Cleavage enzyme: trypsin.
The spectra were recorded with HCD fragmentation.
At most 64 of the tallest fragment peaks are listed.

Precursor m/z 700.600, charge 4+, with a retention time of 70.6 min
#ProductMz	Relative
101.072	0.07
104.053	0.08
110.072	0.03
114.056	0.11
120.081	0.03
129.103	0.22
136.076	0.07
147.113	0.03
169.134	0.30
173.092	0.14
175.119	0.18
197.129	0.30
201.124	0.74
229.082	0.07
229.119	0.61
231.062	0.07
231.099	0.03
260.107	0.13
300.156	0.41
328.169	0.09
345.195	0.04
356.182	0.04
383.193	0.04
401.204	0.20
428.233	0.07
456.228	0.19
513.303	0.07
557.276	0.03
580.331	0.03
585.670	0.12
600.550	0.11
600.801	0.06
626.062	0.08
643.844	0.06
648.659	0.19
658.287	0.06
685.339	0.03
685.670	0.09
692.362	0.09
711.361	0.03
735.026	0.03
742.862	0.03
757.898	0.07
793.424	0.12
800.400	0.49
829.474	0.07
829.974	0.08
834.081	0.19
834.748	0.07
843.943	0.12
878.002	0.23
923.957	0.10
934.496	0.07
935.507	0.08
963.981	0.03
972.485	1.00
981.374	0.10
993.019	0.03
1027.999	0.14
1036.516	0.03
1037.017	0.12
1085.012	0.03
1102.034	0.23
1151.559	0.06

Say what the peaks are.
- y1 +R, 175.12
- y8, 934.50
- y11^2+ +SHK, 643.84
- y13^2+ +LD, 757.90
- y14^2+ +A, 793.42
- y15^2+ +T, 843.94
- y16^2+ +C[Carbamidomethyl], 923.96
- y17^2+ +P, 972.49
- y17^3+, 648.66
- y18^2+ +Q, 1036.52
- y19^2+ +M, 1102.03
- y19^3+, 735.03
- y20^2+ +V, 1151.56
- y21^3+ +P, 800.40
- y22^3+ +T, 834.08
- b2 +DL, 229.12
- b3 +A, 300.16
- b4 +T, 401.20
- y17-NH3^2+, 963.98
- y18-NH3^2+, 1028.00
- b4-H2O, 383.19
- a2, 201.12
- internal-PV-CO, 169.13
- internal-AT, 173.09
- internal-PV, 197.13
- internal-MQ, 260.11
- internal-PVM, 328.17
- internal-PVMQ, 456.23
- internal-PC[Carbamidomethyl]TALD, 658.29
- Q immonium, 101.07
- M immonium, 104.05
- H immonium, 110.07
- y8 isotope, 935.51

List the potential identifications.
DLATPVMQPC[Carbamidomethyl]TALDSHKELNTSSKR
Assignment confidence: high

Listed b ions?
b2, b3 and b4.

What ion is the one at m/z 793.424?
That's y14^2+ at m/z 793.424, in other words the last 14 residues (ALDSHKELNTSSKR), charge 2+.

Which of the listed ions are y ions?
y1, y8, y11, y13, y14, y15, y16, y17, y18, y19, y20, y21 and y22.